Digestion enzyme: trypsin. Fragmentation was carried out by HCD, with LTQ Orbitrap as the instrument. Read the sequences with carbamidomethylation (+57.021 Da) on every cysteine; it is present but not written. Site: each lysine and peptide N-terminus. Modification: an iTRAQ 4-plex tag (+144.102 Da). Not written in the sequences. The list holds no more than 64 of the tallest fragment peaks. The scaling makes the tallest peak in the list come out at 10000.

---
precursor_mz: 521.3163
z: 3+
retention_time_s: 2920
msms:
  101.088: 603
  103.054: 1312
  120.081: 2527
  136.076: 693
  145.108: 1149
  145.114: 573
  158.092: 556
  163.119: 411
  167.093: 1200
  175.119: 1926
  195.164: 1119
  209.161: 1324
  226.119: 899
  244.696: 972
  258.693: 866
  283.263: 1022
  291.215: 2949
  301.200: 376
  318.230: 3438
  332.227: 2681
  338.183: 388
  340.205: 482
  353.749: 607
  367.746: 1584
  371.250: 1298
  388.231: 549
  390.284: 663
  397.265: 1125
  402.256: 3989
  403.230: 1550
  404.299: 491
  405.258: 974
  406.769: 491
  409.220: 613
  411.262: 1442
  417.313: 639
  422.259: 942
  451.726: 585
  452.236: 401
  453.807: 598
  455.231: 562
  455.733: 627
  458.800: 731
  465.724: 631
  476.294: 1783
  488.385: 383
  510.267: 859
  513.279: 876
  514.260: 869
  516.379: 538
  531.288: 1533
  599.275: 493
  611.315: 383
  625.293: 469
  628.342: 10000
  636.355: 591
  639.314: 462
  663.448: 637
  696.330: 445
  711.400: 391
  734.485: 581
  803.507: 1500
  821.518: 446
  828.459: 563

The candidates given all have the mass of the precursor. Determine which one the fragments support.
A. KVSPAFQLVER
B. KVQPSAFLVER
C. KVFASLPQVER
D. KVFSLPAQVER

Which one? C, KVFASLPQVER. Totals of matched b and y ions: 6 for A, 7 for B, 15 for C and 9 for D.

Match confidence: 99%
Peak annotations:
ion	m/z
F immonium	120.081
y1-NH3	158.092
y1	175.119
b1++	209.161
int PQ	226.119
b2++	258.693
b3++	332.227
b4++	367.746
b5-H2O++	402.256
y3	403.230
b5++	411.262
b1	417.313
b6-H2O++	458.800
a2	488.385
y4-H2O	513.279
y4-NH3	514.260
b2	516.379
y4	531.288
y5-NH3	611.315
y5	628.342
b3	663.448
b4	734.485
b5-H2O	803.507
b5	821.518
y7	828.459